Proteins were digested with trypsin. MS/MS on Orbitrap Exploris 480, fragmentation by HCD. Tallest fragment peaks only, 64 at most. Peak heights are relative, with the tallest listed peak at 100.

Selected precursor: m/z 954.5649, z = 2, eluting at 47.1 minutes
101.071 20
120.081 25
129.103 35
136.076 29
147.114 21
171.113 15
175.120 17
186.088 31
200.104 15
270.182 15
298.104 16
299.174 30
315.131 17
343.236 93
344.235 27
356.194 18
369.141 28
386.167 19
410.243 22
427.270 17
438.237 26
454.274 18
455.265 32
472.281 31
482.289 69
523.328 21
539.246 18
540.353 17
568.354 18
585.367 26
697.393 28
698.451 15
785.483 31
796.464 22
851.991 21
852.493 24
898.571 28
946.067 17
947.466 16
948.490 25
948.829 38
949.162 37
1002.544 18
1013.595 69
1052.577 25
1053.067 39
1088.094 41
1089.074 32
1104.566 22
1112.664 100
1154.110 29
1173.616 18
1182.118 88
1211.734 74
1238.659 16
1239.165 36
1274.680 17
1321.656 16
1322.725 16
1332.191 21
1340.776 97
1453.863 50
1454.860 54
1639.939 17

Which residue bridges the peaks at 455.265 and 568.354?
The gap is 113.089, which matches leucine or isoleucine (L/I), residue mass 113.084.

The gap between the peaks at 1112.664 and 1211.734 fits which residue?
Difference 99.070, in line with valine (V) (residue mass 99.068).

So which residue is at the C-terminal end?
It is lysine (K).

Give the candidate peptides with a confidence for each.
VGIGQLEVVDLSILEPVK (confidence 0.99)

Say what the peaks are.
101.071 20 imm(Q)
120.081 25 none
129.103 35 a2
136.076 29 none
147.114 21 y1
171.113 15 GI internal
175.120 17 none
186.088 31 GQ internal
200.104 15 none
270.182 15 b3
298.104 16 none
299.174 30 IGQ internal
315.131 17 none
343.236 93 y3
344.235 27 none
356.194 18 GIGQ internal
369.141 28 none
386.167 19 none
410.243 22 none
427.270 17 a5
438.237 26 b5-NH3
454.274 18 y4-H2O
455.265 32 b5
472.281 31 y4
482.289 69 none
523.328 21 none
539.246 18 none
540.353 17 a6
568.354 18 b6
585.367 26 y5
697.393 28 b7
698.451 15 y6
785.483 31 y7
796.464 22 b8
851.991 21 none
852.493 24 none
898.571 28 y8
946.067 17 none
947.466 16 none
948.490 25 none
948.829 38 none
949.162 37 none
1002.544 18 none
1013.595 69 y9
1052.577 25 none
1053.067 39 none
1088.094 41 none
1089.074 32 none
1104.566 22 none
1112.664 100 y10
1154.110 29 none
1173.616 18 none
1182.118 88 none
1211.734 74 y11
1238.659 16 none
1239.165 36 none
1274.680 17 none
1321.656 16 none
1322.725 16 none
1332.191 21 none
1340.776 97 y12
1453.863 50 y13
1454.860 54 y13 13C
1639.939 17 none

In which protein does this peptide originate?
inorganic diphosphatase (ppaC, Q72BJ9, Nitratidesulfovibrio vulgaris), residues 212 to 229.

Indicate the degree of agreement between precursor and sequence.
The theoretical value, m/z 954.5562, yields a relative error of +9.1 ppm.

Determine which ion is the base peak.
The identity of the m/z 1112.664 peak is y10: the last 10 residues (VDLSILEPVK), charge 1+.